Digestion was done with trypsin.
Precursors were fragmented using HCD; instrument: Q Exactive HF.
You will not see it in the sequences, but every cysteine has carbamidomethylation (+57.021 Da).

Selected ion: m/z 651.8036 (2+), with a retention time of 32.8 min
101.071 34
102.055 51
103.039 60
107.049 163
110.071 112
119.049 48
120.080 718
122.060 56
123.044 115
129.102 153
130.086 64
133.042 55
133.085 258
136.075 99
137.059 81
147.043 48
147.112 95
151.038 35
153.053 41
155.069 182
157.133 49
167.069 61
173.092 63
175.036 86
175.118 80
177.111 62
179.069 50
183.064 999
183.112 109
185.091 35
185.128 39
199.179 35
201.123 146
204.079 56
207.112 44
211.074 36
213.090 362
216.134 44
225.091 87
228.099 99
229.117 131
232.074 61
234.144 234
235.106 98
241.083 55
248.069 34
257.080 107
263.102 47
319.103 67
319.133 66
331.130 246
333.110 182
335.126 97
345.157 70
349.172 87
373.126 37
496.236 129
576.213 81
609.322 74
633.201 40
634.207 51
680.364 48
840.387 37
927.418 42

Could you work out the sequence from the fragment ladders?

Precursor m/z = 651.8036, charge = 2+, neutral mass = 1301.593 Da.

y-ion series, C-terminus onward, starting at 19.018 (water plus a proton):
y1 147.112: +128.094 = K
y2 234.144: +87.032 = S
y3 349.172: +115.028 = D
y4 496.236: +147.064 = F
y5 609.322: +113.086 = L/I
y6 680.364: +71.042 = A
y7 840.387: +160.023 = C(+57.02)
y8 927.418: +87.031 = S
MH+ minus the last y ion: 375.18 = an unread stretch

Sequence with mass gaps: (375.18 Da)SCALFDSK. Leu and Ile weigh the same, so both are written L.

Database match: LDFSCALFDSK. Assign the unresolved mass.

Gap 375.18 -> LDF (375.179)
The peptide's calculated mass is 1301.596 Da.

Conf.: 0.99
What each peak is:
120.080,imm(F)
129.102,y1-H2O
130.086,y1-NH3
133.042,imm(C(cam))
147.112,y1
201.123,a2
216.134,y2-H2O
229.117,b2
234.144,y2
319.103,SCA internal
345.157,CAL internal
349.172,y3
496.236,y4
609.322,y5
680.364,y6
840.387,y7
927.418,y8